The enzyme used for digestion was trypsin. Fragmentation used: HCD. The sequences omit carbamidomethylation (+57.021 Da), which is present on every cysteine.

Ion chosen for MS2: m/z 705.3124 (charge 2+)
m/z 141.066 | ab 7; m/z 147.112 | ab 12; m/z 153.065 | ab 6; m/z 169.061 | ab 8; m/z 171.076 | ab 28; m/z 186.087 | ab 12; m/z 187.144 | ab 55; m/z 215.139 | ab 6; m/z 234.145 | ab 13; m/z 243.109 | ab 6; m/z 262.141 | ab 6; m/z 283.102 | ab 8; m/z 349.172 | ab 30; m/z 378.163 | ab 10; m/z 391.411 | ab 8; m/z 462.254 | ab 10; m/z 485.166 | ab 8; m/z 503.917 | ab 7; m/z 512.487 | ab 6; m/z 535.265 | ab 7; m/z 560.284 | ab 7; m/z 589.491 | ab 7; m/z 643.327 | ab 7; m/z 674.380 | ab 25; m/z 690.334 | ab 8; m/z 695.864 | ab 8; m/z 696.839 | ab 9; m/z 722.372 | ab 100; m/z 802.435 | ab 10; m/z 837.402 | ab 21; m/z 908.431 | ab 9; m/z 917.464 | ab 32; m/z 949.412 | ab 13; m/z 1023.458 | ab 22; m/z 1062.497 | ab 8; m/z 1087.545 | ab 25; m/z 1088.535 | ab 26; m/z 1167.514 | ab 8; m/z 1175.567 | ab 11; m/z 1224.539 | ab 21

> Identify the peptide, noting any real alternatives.
ANGGSDADPYLSDK
Certainty: 99%

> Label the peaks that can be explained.
147.11 is y1+; 169.06 is b2-NH3+; 186.09 is b2+; 243.11 is b3+; 262.14 is y2+; 283.10 is b4-NH3+; 349.17 is y3+; 462.25 is y4+; 485.17 is b6-NH3+; 722.37 is y6+; 837.40 is y7+; 908.43 is y8+; 1023.46 is y9+; 1167.51 is y11+; 1224.54 is y12+

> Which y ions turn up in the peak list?
y1, y2, y3, y4, y6, y7, y8, y9, y11 and y12.

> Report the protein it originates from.
Outer membrane protein beta-barrel domain-containing protein (Bd2526, Q6MK84, Bdellovibrio bacteriovorus), residues 107 to 120.

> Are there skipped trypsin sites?
No, none.

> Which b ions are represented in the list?
b2 and b3.